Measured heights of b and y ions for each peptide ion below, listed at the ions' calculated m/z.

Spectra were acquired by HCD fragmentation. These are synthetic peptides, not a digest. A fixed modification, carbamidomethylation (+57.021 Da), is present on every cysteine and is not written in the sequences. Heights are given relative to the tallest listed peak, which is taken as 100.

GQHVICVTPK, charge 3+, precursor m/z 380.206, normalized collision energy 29
#1 147.113 = 21.6 = y1
#2 173.110 = 2.7 = y3++
#3 186.087 = 2.2 = b2
#4 222.644 = 0.5 = y4++
#5 244.166 = 100.0 = y2
#6 268.153 = 6.1 = b5++
#7 302.660 = 5.9 = y5++
#8 323.146 = 47.5 = b3
#9 345.213 = 45.8 = y3
#10 348.168 = 7.6 = b6++
#11 422.215 = 49.1 = b4
#12 444.282 = 18.7 = y4
#13 448.226 = 2.1 = b8++
#14 477.266 = 5.8 = y8++
#15 535.299 = 20.6 = b5
#16 604.312 = 46.9 = y5
#17 695.329 = 11.2 = b6
#18 717.396 = 5.6 = y6
#19 794.398 = 2.1 = b7
#20 816.465 = 2.4 = y7

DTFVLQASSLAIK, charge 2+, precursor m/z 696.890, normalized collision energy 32
#1 147.113 = 13.3 = y1
#2 217.082 = 17.7 = b2
#3 260.197 = 9.2 = y2
#4 331.234 = 13.8 = y3
#5 364.150 = 57.0 = b3
#6 409.243 = 1.2 = y8++
#7 444.318 = 6.8 = y4
#8 463.219 = 32.7 = b4
#9 465.785 = 2.7 = y9++
#10 531.350 = 11.2 = y5
#11 576.303 = 5.5 = b5
#12 618.382 = 26.6 = y6
#13 689.419 = 47.1 = y7
#14 775.398 = 3.0 = b7
#15 817.478 = 58.7 = y8
#16 930.562 = 100.0 = y9
#17 1029.630 = 27.3 = y10
#18 1176.699 = 6.9 = y11

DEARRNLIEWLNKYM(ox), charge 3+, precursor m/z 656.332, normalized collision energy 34
#1 166.053 = 54.8 = y1
#2 245.077 = 3.8 = b2
#3 314.662 = 2.8 = b5++
#4 329.117 = 37.7 = y2
#5 371.683 = 4.2 = b6++
#6 428.225 = 3.6 = b7++
#7 457.212 = 7.7 = y3
#8 484.767 = 4.5 = b8++
#9 549.289 = 37.3 = b9++
#10 571.254 = 5.3 = y4
#11 642.328 = 29.8 = b10++
#12 684.339 = 5.7 = y5
#13 698.870 = 40.7 = b11++
#14 755.892 = 47.3 = b12++
#15 819.939 = 100.0 = b13++
#16 870.418 = 4.3 = y6
#17 901.471 = 9.0 = b14++
#18 999.460 = 2.0 = y7

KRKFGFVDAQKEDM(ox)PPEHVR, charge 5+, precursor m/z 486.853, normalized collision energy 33
#1 175.119 = 76.7 = y1
#2 206.127 = 23.1 = y3++
#3 274.187 = 26.5 = y2
#4 309.198 = 6.1 = b5++
#5 319.174 = 19.6 = y5++
#6 367.701 = 100.0 = y6++
#7 382.732 = 30.6 = b6++
#8 411.246 = 55.0 = y3
#9 432.266 = 38.7 = b7++
#10 441.219 = 18.4 = y7++
#11 478.933 = 8.1 = b12+++
#12 484.902 = 15.4 = y12+++
#13 489.780 = 73.5 = b8++
#14 517.276 = 46.8 = b13+++
#15 525.298 = 50.3 = b9++
#16 540.289 = 32.3 = y4
#17 566.287 = 11.0 = b14+++
#18 589.327 = 42.2 = b10++
#19 627.301 = 34.7 = y10++
#20 637.342 = 82.9 = y5
#21 734.394 = 78.0 = y6
#22 764.457 = 10.0 = b6

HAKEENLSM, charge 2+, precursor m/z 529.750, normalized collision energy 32
#1 150.058 = 66.8 = y1
#2 209.103 = 46.0 = b2
#3 237.090 = 100.0 = y2
#4 337.198 = 8.6 = b3
#5 350.174 = 3.8 = y3
#6 355.167 = 15.8 = b6++
#7 411.709 = 28.7 = b7++
#8 455.225 = 32.1 = b8++
#9 466.241 = 10.6 = b4
#10 595.283 = 29.0 = b5
#11 709.326 = 51.1 = b6
#12 822.410 = 34.9 = b7
#13 850.398 = 8.1 = y7
#14 909.442 = 10.0 = b8
#15 921.435 = 8.8 = y8

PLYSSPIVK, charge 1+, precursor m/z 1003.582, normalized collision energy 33
#1 147.113 = 3.2 = y1
#2 211.144 = 45.7 = b2
#3 246.181 = 23.7 = y2
#4 359.265 = 3.5 = y3
#5 374.207 = 23.1 = b3
#6 456.318 = 100.0 = y4
#7 461.239 = 13.6 = b4
#8 543.350 = 20.9 = y5
#9 548.271 = 23.8 = b5
#10 630.382 = 20.2 = y6
#11 645.324 = 16.7 = b6
#12 758.408 = 18.4 = b7
#13 793.445 = 17.5 = y7
#14 857.477 = 13.6 = b8
#15 906.529 = 5.2 = y8

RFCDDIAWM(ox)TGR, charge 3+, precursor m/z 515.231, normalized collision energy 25
#1 175.119 = 2.1 = y1
#2 232.140 = 4.7 = y2
#3 232.607 = 0.8 = b3++
#4 240.615 = 2.4 = y4++
#5 290.121 = 1.9 = b4++
#6 304.177 = 2.4 = b2
#7 333.188 = 21.8 = y3
#8 333.655 = 29.0 = y5++
#9 347.634 = 8.1 = b5++
#10 369.174 = 13.4 = y6++
#11 404.176 = 2.6 = b6++
#12 425.716 = 1.2 = y7++
#13 439.695 = 4.0 = b7++
#14 464.207 = 4.6 = b3
#15 480.223 = 47.1 = y4
#16 532.735 = 3.0 = b8++
#17 579.234 = 6.4 = b4
#18 606.252 = 1.5 = b9++
#19 666.303 = 69.2 = y5
#20 694.261 = 100.0 = b5
#21 737.340 = 47.0 = y6
#22 807.345 = 56.9 = b6
#23 878.383 = 51.2 = b7
#24 1064.462 = 3.6 = b8